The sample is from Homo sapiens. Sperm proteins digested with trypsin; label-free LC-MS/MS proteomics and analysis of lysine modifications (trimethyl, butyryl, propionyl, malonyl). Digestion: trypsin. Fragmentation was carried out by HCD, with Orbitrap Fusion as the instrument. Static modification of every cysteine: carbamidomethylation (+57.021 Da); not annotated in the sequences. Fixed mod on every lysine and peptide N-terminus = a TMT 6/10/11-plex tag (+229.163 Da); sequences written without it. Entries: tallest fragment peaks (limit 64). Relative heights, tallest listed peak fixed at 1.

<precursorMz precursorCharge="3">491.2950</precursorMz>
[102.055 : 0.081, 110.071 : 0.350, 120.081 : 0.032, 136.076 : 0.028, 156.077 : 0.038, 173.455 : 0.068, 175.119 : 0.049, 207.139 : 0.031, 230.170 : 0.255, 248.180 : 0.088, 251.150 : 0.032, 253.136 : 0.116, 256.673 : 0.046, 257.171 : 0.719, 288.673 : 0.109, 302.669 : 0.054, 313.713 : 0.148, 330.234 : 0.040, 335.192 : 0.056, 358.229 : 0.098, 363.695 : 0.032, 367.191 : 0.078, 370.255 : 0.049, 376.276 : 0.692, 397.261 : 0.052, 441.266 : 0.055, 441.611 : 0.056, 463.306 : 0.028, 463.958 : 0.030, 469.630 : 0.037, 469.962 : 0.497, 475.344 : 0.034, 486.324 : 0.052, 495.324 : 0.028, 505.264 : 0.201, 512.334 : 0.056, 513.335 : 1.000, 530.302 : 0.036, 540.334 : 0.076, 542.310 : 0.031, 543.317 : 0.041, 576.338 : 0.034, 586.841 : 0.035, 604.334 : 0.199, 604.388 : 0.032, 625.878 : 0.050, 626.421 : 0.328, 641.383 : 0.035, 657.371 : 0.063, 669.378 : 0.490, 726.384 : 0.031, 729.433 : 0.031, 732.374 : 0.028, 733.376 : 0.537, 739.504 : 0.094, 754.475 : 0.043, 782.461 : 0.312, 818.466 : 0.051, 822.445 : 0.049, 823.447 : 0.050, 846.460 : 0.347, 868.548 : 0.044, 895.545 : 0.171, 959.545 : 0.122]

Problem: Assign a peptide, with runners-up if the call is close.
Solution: QM(+15.99)VEILHK [99%]

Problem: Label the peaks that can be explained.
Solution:
imm E 102.06
imm H 110.07
whole tag 230.17
LH internal 251.15
y2^2 257.17
y3^2 313.71
a1 330.23
b1 358.23
y4^2 370.26
y1 376.28
b2-CH4SO 441.27
precursor-CH4SO^3 469.96
y2-H2O 495.32
b2 505.26
y2 513.34
b3-CH4SO 540.33
a3 576.34
b3 604.33
y3 626.42
b4-CH4SO 669.38
b4 733.38
y4 739.50
b5-CH4SO 782.46
a5 818.47
b5 846.46
y5 868.55
b6-CH4SO 895.55
b6 959.55

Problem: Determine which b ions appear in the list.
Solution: b1, b2, b3, b4, b5 and b6.

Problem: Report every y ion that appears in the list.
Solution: y1, y2, y3, y4 and y5.